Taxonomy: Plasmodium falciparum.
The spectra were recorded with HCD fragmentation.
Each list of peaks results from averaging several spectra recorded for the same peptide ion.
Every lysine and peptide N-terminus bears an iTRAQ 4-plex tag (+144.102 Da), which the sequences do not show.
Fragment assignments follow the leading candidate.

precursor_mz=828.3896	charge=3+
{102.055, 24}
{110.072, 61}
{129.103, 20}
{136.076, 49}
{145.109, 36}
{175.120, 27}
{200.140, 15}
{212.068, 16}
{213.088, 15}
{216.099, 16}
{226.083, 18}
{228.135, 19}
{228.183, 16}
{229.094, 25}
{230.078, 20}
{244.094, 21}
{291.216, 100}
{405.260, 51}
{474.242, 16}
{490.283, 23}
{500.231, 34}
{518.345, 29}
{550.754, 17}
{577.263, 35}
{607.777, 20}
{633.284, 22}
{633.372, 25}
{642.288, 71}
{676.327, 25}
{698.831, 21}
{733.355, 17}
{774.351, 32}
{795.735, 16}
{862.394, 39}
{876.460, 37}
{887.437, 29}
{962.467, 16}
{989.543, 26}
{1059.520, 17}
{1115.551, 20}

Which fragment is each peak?
291.216 = y1; 405.260 = y2; 518.345 = y3; 633.372 = y4; 876.460 = y6; 989.543 = y7; 577.263 = b4; 676.327 = b5; 733.355 = b6; 862.394 = b7; 500.231 = b8^2; 550.754 = b9^2; 607.777 = b10^2; 642.288 = b11-98^2; 698.831 = b12-98^2; 795.735 = prec-98^3; 200.140 = IN-28 internal; 216.099 = TN internal; 226.083 = NE-18 internal; 228.135 = IN internal; 244.094 = NE internal; 102.055 = imm. E; 110.072 = imm. H; 145.109 = whole tag

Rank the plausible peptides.
1. SSEEVGEHTNS(ph)IINEDINK	probable, 95%

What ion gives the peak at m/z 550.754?
The ion b9^2 gives the peak at m/z 550.754; it corresponds to the first 9 residues (SSEEVGEHT), charge 2+.

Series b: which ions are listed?
b4, b5, b6, b7, b8, b9 and b10.

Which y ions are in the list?
y1, y2, y3, y4, y6 and y7.